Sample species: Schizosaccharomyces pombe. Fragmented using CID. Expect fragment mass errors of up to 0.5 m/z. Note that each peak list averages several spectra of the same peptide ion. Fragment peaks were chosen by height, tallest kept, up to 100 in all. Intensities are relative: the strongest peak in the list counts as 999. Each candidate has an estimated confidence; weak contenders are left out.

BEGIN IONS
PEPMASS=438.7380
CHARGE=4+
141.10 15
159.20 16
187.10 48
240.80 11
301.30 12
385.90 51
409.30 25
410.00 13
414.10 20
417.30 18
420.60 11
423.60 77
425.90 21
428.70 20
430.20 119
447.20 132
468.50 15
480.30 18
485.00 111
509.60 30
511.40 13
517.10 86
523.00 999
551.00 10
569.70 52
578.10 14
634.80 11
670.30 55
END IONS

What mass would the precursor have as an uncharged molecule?
The neutral mass is 1750.923 Da, from (m/z − 1.00728) × 4.

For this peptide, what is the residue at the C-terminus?
R, arginine.

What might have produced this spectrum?
GENIAIHSLSIHPAHR
P(correct): 0.99

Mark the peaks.
523.00 (y14+++), 447.20 (y12+++), 485.00 (y13+++ or b5), 517.10 (y14-NH3+++ or y14-H2O+++), 423.60 (y11+++), 670.30 (y12++), 385.90 (y10+++), 187.10 (b2), 509.60 (y9++), 409.30 (y7++), 414.10 (b4)

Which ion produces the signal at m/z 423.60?
The signal at m/z 423.60 corresponds to y11+++, namely the last 11 residues (IHSLSIHPAHR), charge 3+.